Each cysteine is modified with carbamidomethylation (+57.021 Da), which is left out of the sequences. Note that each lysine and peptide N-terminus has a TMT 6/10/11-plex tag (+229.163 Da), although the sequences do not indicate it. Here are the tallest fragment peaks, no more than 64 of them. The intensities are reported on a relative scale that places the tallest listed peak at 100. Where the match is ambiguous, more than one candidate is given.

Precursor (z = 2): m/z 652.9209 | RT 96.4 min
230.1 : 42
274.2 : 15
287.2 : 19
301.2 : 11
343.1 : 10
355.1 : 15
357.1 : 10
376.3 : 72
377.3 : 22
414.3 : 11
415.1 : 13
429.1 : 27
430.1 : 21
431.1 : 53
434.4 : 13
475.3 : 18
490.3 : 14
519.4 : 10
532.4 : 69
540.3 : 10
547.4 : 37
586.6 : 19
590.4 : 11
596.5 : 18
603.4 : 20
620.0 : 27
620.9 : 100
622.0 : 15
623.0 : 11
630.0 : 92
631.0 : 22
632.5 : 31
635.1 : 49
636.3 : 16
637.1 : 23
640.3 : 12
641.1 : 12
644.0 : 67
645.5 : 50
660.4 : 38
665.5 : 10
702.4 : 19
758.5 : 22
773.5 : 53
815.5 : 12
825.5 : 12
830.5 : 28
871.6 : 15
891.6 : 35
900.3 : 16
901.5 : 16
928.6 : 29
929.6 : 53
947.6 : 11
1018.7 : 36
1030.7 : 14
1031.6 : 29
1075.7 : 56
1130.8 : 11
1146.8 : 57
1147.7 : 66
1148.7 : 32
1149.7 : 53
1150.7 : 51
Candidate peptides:
1) GPYLLGVK | confident, 99%
Formula: C57[13C]8H107N11[15N]2O14
Bonds covered: 6 of 7
From protein: Iron-responsive element-binding protein 2 (IREB2, P48200)
Position in protein: 861-868
Precursor neutral mass: 1303.827 Da
Peaks accounted for: 376.3 [y1+]; 475.3 [y2+]; 532.4 [y3+]; 645.5 [y4+]; 758.5 [y5+]; 1018.7 [y7+]; 287.2 [b1+]; 547.4 [b3+]; 660.4 [b4+]; 773.5 [b5+]; 830.5 [b6+]; 929.6 [b7+]; 519.4 [a3+]; 644.0 [precursor-H2O++]; 377.3 [y1+ 13C]

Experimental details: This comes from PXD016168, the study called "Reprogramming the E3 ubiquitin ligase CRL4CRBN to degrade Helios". The sample material stems from Homo sapiens. The study develops small-molecule molecular glues that reprogram the CRL4-CRBN E3 ligase to degrade the Treg transcription factor Helios. Global proteomics in Jurkat cells treated with DMSO (triplicate) or 1 µM of compound ALV1 or ALV2 for 4 hours assesses degradation selectivity, with all conditions multiplexed in one TMT 11-plex pool analysed as 24 fractions. Recorded for this sample: run type: fraction series; strain: Jurkat; material: cells; health: T-cell acute lymphoblastic leukemia cell line; time: 4 hours; tmt channels: vehicle (DMSO) x3, ALV1 1 µM, ALV2 1 µM; fraction: 23. Digestion enzyme: trypsin. The peptide ions were fragmented by CID; the mass spectrometer was Orbitrap Fusion Lumos. Expect fragment mass errors of up to 0.5 m/z.